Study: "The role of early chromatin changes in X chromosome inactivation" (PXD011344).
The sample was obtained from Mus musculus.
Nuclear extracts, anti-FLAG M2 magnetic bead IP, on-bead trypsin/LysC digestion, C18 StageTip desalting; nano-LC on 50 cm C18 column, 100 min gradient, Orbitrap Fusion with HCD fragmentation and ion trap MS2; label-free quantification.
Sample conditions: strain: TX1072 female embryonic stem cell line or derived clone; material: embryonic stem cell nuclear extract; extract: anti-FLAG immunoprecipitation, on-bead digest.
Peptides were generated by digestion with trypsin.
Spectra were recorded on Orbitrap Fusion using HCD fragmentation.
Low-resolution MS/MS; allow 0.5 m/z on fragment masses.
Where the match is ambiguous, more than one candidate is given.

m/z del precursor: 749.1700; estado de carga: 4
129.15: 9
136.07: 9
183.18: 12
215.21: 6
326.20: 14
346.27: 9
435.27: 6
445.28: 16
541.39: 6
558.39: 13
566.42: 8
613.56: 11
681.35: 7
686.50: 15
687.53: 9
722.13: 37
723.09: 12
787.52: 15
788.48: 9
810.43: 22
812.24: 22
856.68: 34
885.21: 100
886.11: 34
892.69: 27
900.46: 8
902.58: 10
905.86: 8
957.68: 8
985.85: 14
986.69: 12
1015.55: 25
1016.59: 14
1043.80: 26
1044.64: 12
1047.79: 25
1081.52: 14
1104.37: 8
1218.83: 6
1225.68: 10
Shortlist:
1) RLQYLIDLGRVDPTQPIDLTQLVNGR (prob. 99%)
PTMs: none | Formula: C132H221N39O40 | Theoretical neutral mass: 2992.6458 Da | Precursor mass error: +1.7 ppm | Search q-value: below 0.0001 | From protein: Large ribosomal subunit protein uL15m (Mrpl15, Q9CPR5) | Observed mass: 2992.651 Da | Residues whose order the peaks leave open: R1-D7, L8-D12, P13-Q15, P16-I17, L19-T20, N24-R26
Assignments:
mz,ion
129.15,a1
136.07,imm Y
215.21,y2-NH3
346.27,y3
445.28,y4
541.39,y5-NH3
558.39,y5
613.56,y11^2
686.50,y6
687.53,y6+i
722.13,b12^2
787.52,y7 or b6
812.24,b14-H2O^2 or y22^3
885.21,b15^2
900.46,y8
902.58,b7
1015.55,y9
1016.59,y9+i
1047.79,b18^2
1218.83,b21^2
1225.68,y11